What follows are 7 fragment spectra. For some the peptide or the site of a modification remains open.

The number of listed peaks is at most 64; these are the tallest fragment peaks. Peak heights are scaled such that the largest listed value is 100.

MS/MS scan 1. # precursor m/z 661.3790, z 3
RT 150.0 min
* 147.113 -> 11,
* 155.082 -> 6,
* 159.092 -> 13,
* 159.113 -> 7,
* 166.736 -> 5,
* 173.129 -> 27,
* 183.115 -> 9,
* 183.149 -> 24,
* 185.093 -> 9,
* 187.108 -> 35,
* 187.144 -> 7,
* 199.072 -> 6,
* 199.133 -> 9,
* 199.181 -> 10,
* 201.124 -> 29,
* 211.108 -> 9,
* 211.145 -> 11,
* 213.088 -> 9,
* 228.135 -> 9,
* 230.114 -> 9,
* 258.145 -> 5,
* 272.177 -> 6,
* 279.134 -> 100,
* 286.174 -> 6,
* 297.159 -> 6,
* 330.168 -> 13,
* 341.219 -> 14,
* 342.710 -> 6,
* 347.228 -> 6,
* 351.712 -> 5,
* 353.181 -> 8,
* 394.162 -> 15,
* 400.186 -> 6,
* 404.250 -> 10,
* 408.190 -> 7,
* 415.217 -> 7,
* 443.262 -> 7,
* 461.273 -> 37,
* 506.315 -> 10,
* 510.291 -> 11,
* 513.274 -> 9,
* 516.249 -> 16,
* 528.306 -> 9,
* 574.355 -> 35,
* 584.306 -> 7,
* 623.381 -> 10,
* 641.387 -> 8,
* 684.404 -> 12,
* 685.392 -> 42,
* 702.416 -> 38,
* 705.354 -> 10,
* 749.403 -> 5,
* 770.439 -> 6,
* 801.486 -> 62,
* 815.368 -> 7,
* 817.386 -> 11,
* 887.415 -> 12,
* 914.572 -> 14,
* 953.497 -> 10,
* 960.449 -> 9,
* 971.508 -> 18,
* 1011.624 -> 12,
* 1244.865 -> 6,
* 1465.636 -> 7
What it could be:
- EVK(cm)LLESGGPLVQLGGSLK | 75%
Interpreted peaks:
y1: 147.113
int GP: 155.082
int PL-CO: 183.149
a2: 201.124
b2-H2O: 211.108
int PL: 211.145
int VQ: 228.135
int GSL: 258.145
int LES: 330.168
int LVQ: 341.219
y7-H2O++: 342.710
y3: 347.228
y7++: 351.712
y4: 404.250
b3: 415.217
y5-H2O: 443.262
y5: 461.273
y10++: 506.315
b4-H2O: 510.291
b4: 528.306
y6: 574.355
b5-H2O: 623.381
b5: 641.387
y7-H2O: 684.404
y7-NH3: 685.392
y7: 702.416
b6: 770.439
y8: 801.486
y9: 914.572
b9-H2O: 953.497
b9: 971.508
y10: 1011.624

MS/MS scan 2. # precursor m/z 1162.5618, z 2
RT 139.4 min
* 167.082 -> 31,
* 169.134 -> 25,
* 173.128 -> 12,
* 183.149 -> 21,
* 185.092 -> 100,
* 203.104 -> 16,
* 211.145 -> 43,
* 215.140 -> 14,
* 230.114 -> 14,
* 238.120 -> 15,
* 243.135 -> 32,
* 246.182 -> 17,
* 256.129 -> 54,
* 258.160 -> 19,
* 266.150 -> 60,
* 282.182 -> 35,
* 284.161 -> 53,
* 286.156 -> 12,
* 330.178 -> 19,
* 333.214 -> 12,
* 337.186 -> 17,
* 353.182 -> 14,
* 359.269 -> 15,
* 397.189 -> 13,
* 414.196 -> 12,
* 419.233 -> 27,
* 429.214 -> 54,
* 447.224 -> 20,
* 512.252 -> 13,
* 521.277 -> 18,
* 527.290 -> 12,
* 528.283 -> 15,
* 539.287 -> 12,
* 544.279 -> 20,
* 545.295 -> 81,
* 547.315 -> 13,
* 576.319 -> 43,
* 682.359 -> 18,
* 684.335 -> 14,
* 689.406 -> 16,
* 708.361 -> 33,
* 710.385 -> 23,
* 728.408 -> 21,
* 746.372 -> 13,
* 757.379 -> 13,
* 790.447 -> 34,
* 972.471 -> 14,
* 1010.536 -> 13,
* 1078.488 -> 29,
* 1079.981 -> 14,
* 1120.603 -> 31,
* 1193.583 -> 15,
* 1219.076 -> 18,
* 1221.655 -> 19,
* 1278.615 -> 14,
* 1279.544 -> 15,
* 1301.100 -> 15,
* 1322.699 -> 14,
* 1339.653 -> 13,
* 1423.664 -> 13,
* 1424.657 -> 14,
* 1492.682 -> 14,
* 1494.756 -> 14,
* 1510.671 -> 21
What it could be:
- LEWVATISSGGSYTYYPDSVK picked at isotope +1 | 99%
Interpreted peaks:
a2: 215.140
b2: 243.135
y2: 246.182
y3: 333.214
b3: 429.214
y5-H2O: 527.290
b4: 528.283
y5: 545.295
b6-H2O: 682.359
y6: 708.361
y8: 972.471
y14: 1510.671

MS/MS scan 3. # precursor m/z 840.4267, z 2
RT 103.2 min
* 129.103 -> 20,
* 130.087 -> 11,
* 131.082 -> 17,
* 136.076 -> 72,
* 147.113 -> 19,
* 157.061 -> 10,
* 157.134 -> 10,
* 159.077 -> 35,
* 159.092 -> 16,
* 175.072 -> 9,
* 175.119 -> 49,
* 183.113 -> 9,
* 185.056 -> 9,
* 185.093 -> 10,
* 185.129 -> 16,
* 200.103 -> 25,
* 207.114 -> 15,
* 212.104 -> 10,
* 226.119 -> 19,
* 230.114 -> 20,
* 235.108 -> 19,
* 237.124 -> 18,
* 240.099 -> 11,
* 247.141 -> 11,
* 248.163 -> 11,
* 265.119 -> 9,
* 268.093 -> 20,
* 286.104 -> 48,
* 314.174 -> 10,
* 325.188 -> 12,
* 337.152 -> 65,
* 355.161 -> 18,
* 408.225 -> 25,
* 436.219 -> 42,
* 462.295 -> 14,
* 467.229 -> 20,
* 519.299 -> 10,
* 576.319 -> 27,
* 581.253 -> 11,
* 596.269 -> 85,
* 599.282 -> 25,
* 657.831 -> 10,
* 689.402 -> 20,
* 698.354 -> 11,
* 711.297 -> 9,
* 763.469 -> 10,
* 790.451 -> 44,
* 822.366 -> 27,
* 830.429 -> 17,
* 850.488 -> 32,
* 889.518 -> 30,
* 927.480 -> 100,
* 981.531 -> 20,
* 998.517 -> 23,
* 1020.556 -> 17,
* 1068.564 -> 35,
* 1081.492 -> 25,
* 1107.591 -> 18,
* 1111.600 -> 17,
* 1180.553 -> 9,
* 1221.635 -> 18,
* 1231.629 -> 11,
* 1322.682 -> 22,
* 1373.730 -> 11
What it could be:
- SAAQTNSMVTLGC(cam)LVK | 99%
Interpreted peaks:
y1-H2O: 129.103
y1-NH3: 130.087
a2: 131.082
y1: 147.113
b2: 159.077
b3-H2O: 212.104
b3: 230.114
y4: 519.299
y5: 576.319
y6: 689.402
y7: 790.451
y8: 889.518
y9: 1020.556
y10: 1107.591
y11: 1221.635
y12: 1322.682

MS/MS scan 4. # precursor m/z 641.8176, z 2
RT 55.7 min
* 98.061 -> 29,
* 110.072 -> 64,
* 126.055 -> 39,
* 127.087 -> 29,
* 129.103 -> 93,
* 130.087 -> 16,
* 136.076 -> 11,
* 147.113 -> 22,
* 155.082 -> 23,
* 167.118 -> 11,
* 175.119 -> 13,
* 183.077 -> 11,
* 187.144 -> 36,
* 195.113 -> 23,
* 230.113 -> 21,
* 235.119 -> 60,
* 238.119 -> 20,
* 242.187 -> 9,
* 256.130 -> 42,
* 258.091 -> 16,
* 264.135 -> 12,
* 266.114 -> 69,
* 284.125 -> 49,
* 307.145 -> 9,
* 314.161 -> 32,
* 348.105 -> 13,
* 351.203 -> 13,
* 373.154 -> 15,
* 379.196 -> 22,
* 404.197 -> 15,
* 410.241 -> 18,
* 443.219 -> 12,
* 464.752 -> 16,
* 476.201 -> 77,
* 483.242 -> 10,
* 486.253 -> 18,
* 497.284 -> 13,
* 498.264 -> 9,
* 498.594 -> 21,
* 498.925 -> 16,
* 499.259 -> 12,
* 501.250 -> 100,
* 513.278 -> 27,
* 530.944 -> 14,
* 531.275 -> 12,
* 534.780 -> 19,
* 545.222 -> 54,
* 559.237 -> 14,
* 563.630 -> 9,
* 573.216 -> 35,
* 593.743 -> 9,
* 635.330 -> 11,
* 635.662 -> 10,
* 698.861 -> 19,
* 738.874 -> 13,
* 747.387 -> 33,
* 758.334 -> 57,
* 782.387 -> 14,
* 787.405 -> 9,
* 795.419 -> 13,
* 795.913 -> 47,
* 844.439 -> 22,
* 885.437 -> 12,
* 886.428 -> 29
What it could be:
- (fo)-GPTIKPC(cam)PPC(cam)K | 75%
- GPT(fo)IKPC(cam)PPC(cam)K | 15%
Interpreted peaks, assuming the first:
y1-H2O: 129.103
y1-NH3: 130.087
y1: 147.113
a2: 155.082
b2: 183.077
a3: 256.130
b3-H2O: 266.114
b3: 284.125
y2: 307.145
b4-H2O: 379.196
y3: 404.197
y4-H2O: 483.242
y4: 501.250
y6: 758.334
b7: 782.387
y7: 886.428

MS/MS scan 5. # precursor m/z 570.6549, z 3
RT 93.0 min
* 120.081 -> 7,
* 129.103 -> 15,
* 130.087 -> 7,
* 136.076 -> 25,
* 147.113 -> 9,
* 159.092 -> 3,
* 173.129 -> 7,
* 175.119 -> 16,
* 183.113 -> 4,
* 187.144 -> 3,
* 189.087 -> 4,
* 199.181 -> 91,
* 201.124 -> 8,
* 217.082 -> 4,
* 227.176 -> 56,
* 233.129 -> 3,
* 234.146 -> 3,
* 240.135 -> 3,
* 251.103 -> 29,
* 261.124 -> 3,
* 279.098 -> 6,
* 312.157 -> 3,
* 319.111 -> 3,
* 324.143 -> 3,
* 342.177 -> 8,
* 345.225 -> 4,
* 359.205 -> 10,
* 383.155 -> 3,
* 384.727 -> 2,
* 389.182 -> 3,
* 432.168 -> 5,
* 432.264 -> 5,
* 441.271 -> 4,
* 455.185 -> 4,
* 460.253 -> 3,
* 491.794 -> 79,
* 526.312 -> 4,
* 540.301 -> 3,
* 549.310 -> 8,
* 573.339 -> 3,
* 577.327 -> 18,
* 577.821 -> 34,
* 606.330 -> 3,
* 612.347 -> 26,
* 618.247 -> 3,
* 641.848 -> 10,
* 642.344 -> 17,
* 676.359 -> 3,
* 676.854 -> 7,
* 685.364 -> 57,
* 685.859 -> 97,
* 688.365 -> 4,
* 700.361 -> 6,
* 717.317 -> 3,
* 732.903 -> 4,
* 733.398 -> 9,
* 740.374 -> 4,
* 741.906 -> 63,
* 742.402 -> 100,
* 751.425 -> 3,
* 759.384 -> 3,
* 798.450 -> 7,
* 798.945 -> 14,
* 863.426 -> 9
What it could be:
- LLISEGN(deam)TLRPGVPSR | 99%
Interpreted peaks:
int IS-CO: 173.129
y1: 175.119
int IS-H2O: 183.113
int SE-CO: 189.087
a2: 199.181
int IS: 201.124
int SE: 217.082
b2: 227.176
y3-NH3: 342.177
y3: 359.205
y7++: 384.727
y8-H2O++: 432.264
y8++: 441.271
y9++: 491.794
y10-H2O++: 540.301
y10++: 549.310
y11++: 577.821
y6: 612.347
y12++: 642.344
y13-H2O++: 676.854
y13++: 685.859
y14-H2O++: 733.398
y14++: 742.402
y7-NH3: 751.425
y15++: 798.945

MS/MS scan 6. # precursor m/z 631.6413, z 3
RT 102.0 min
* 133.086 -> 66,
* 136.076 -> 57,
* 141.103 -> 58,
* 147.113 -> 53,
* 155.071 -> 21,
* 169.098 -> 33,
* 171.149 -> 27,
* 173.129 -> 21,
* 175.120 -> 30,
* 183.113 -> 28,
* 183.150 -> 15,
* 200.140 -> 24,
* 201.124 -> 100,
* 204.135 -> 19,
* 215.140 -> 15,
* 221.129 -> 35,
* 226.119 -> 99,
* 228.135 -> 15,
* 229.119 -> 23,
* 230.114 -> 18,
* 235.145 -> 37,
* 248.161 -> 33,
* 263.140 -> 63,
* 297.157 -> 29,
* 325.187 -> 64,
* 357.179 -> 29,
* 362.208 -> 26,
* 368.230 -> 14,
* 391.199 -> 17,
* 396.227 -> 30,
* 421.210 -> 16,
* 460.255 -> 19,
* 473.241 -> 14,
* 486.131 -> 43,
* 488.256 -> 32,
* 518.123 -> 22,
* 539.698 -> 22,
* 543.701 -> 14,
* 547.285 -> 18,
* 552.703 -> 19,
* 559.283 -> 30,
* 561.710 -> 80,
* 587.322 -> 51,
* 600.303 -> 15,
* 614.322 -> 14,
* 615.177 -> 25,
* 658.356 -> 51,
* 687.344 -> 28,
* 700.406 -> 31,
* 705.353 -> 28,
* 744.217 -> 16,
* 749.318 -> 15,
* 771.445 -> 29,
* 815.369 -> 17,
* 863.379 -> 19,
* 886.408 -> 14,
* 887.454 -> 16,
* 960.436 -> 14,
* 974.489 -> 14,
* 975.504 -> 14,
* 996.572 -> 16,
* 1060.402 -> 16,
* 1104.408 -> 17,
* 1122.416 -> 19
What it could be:
- DIQMTQTTSS(-h2o)LSASLGDR | 20%
- DIQMTQTTSSLS(-h2o)ASLGDR | 10%
Interpreted peaks, assuming the first:
y1: 175.120
a2: 201.124
b2: 229.119
b3: 357.179
y4: 460.255
y5: 547.285
y6-H2O: 600.303
y7-H2O: 687.344
y7: 705.353
y9: 887.454
y10: 974.489

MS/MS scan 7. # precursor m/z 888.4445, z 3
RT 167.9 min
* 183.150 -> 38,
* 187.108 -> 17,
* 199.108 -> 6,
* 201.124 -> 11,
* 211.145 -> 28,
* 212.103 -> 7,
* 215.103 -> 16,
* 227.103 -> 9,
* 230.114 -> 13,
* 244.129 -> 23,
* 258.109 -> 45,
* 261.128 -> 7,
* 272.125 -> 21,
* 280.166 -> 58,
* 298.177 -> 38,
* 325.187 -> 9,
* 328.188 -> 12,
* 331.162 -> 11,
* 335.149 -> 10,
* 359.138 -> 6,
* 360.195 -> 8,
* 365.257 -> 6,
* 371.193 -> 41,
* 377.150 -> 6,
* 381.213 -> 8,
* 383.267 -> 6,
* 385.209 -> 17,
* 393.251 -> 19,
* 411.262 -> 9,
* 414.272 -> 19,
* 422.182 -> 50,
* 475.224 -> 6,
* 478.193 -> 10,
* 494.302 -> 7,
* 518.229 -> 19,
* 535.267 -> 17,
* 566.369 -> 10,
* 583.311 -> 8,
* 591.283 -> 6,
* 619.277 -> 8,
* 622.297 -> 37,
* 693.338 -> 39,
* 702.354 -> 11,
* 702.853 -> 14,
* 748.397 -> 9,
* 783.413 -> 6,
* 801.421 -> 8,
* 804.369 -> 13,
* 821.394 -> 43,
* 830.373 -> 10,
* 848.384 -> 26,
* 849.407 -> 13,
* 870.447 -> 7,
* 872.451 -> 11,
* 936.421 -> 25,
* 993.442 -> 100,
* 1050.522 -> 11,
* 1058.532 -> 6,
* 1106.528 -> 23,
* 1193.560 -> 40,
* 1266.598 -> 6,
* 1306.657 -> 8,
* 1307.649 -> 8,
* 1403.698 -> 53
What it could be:
- (carb)-DIIM(ox)TQSPATLSVTPGDRVSLSC(cam)R | 30%
Interpreted peaks:
a2: 244.129
b2: 272.125
y2: 335.149
b3: 385.209
y3: 422.182
y4: 535.267
y5: 622.297
b7-H2O: 830.373
b7: 848.384

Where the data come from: Protein cleavage by trypsin. Data were collected with HCD fragmentation on Q Exactive HF.